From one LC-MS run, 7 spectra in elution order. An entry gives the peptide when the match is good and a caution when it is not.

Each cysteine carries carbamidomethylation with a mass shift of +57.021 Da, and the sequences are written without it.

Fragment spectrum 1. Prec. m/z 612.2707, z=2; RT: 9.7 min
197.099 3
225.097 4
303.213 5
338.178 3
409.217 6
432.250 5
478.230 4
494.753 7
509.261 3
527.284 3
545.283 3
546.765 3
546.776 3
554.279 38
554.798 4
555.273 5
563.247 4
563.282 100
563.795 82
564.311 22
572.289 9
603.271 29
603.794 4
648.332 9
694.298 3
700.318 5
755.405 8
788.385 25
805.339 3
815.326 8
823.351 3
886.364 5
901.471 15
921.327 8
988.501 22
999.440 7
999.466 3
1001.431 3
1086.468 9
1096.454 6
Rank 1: HSLAS[Phospho]TDEKR
ID confidence: strong
PTMs: phosphorylation on S5
Precursor error: -6.1 ppm
Cleavages seen: 7 of 9
Species: Homo sapiens
Measured neutral mass: 1222.527 Da
Peak assignments:
* 303.21 = y2
* 432.25 = y3
* 648.33 = y5
* 815.33 = y6
* 886.36 = y7
* 999.44 = y8
* 1086.47 = y9
* 225.10 = b2
* 338.18 = b3
* 409.22 = b4
* 921.33 = b8
* 788.39 = y7-H3PO4
* 901.47 = y8-H3PO4
* 988.50 = y9-H3PO4
* 494.75 = y9-H3PO4^2+
* 478.23 = b5-H3PO4
* 694.30 = b7-H3PO4
* 823.35 = b8-H3PO4
* 197.10 = a2
* 563.28 = prec-H3PO4^2+
* 603.27 = prec-H2O^2+

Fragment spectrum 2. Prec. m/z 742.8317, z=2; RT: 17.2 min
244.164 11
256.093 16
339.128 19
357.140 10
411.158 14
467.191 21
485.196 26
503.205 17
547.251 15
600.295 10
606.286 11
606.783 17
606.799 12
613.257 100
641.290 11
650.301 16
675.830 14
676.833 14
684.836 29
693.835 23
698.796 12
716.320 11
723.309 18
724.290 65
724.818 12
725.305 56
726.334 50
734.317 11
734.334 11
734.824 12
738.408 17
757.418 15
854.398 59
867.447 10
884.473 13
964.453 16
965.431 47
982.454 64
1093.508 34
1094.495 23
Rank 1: EGSTQQLQTTS[Phospho]PK
ID confidence: strong
PTMs: phosphorylation on S11
Precursor error: -4.5 ppm
Cleavages seen: 6 of 12
Species: Homo sapiens
Measured neutral mass: 1483.649 Da
Peak assignments:
* 244.16 = y2
* 411.16 = y3
* 613.26 = y5
* 854.40 = y7
* 982.45 = y8
* 606.29 = y10^2+
* 503.21 = b5
* 723.31 = y6-H2O
* 724.29 = y6-NH3
* 884.47 = y8-H3PO4
* 964.45 = y8-H2O
* 965.43 = y8-NH3
* 547.25 = y9-NH3^2+
* 641.29 = y11-NH3^2+
* 256.09 = b3-H2O
* 357.14 = b4-H2O
* 485.20 = b5-H2O
* 726.33 = b7-H2O
* 734.32 = prec-NH3^2+
* 734.82 = prec-NH3^2+ isotope

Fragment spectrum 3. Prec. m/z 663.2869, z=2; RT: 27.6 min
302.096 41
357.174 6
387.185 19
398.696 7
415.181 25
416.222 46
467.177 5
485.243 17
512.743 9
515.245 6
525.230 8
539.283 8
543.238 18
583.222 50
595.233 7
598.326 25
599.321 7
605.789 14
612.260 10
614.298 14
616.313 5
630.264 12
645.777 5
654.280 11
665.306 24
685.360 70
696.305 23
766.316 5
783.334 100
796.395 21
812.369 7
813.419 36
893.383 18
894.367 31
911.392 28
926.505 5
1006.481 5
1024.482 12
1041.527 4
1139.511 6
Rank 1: GEDLQSIS[Phospho]PGSR
ID confidence: very strong
PTMs: phosphorylation on S8
Precursor error: -5.1 ppm
Cleavages seen: 7 of 11
Species: Homo sapiens
Measured neutral mass: 1324.559 Da
Peak assignments:
* 416.22 = y4
* 583.22 = y5
* 696.31 = y6
* 783.33 = y7
* 911.39 = y8
* 1024.48 = y9
* 512.74 = y9^2+
* 1139.51 = y10
* 302.10 = b3
* 415.18 = b4
* 543.24 = b5
* 630.26 = b6
* 485.24 = y5-H3PO4
* 598.33 = y6-H3PO4
* 685.36 = y7-H3PO4
* 766.32 = y7-NH3
* 813.42 = y8-H3PO4
* 893.38 = y8-H2O
* 894.37 = y8-NH3
* 926.51 = y9-H3PO4
* 1006.48 = y9-H2O
* 1041.53 = y10-H3PO4
* 525.23 = b5-H2O
* 612.26 = b6-H2O
* 812.37 = b8-H3PO4
* 387.19 = a4
* 515.25 = a5
* 614.30 = prec-H3PO4^2+
* 654.28 = prec-H2O^2+
* 357.17 = DLQ internal

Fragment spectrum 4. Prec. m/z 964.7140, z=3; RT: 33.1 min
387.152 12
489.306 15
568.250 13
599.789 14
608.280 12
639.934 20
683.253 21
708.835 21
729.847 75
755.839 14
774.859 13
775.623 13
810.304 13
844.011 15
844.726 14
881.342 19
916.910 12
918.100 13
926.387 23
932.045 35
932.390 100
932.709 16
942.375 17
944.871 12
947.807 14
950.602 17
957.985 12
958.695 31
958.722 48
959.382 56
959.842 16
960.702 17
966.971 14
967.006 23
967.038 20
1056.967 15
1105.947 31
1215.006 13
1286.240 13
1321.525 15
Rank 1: YSDTTDS[Phospho]DPENEPFDEDQHTQITK
ID confidence: weak
Also possible: YSDTT[Phospho]DSDPENEPFDEDQHTQITK - very weak
Measured neutral mass: 2891.120 Da
Peak assignments, assuming the first:
* 489.31 = y4
* 729.85 = y12^2+
* 1321.53 = y22^2+
* 683.25 = b6
* 1215.01 = y21-H3PO4^2+
* 932.05 = prec-H3PO4^3+
* 958.72 = prec-H2O^3+

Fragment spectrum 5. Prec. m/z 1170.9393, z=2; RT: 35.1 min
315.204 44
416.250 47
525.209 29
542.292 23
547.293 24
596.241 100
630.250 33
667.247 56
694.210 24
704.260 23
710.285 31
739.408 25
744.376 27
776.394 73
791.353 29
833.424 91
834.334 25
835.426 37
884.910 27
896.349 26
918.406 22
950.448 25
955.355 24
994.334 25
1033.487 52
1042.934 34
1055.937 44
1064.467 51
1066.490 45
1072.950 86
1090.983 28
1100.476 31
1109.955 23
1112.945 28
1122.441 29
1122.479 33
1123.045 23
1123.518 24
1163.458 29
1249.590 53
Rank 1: AS[Phospho]WAS[Phospho]ENGETDAEGTQMTPAK
ID confidence: strong
PTMs: phosphorylation on S2 and phosphorylation on S5
Precursor error: -0.6 ppm
Cleavages seen: 7 of 20
Species: Homo sapiens
Measured neutral mass: 2339.864 Da
Peak assignments:
* 315.20 = y3
* 416.25 = y4
* 547.29 = y5
* 776.39 = y7
* 833.42 = y8
* 1033.49 = y10
* 1249.59 = y12
* 1042.93 = y19-H2O^2+
* 994.33 = b9-H3PO4

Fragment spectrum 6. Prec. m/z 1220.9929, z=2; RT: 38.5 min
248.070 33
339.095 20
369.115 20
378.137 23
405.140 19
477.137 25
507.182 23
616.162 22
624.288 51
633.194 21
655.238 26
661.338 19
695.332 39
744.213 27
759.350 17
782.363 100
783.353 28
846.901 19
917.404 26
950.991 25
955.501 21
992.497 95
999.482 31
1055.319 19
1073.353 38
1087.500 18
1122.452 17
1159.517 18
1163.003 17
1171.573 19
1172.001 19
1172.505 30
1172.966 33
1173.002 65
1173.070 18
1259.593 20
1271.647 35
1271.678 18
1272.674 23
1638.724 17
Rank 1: CSDNSSYEEPLS[Phospho]PISASSSTSR
ID confidence: strong
PTMs: phosphorylation on S12
Precursor error: -1.0 ppm
Cleavages seen: 6 of 21
Species: Homo sapiens
Measured neutral mass: 2439.971 Da
Peak assignments:
* 624.29 = y6
* 695.33 = y7
* 782.36 = y8
* 992.50 = y10
* 248.07 = b2
* 477.14 = b4
* 1271.65 = y13-H3PO4
* 846.90 = y16-H3PO4^2+
* 633.19 = b6-H2O
* 1055.32 = b9-NH3
* 1172.00 = prec-H3PO4^2+
* 507.18 = EPLS[Phospho] internal
* 1172.51 = prec-H3PO4^2+ isotope
* 1173.00 = prec-H3PO4^2+ 2nd isotope

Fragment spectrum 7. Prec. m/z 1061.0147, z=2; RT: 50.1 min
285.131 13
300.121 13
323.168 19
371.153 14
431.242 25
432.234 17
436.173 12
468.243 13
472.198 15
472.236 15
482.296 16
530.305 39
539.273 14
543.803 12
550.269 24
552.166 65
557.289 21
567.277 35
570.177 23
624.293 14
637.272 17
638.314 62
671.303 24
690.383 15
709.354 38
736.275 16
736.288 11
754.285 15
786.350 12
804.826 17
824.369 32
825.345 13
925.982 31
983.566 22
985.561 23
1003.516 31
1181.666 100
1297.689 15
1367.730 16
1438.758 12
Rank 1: ATS[Phospho]ETLAADPTPAATIVHFK
ID confidence: weak
Also possible: ATSET[Phospho]LAADPTPAATIVHFK - weak
Species: Homo sapiens
Measured neutral mass: 2120.015 Da
Peak assignments, assuming the first:
* 431.24 = y3
* 530.31 = y4
* 983.57 = y9
* 1181.67 = y11
* 1367.73 = y13
* 1438.76 = y14
* 570.18 = b5
* 825.35 = b8
* 925.98 = y18-H3PO4^2+
* 371.15 = b4-H3PO4
* 472.20 = b5-H3PO4
* 552.17 = b5-H2O
* 736.29 = b7-H2O

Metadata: Taxonomy: Homo sapiens. The protease used was trypsin. The data come from autoflex.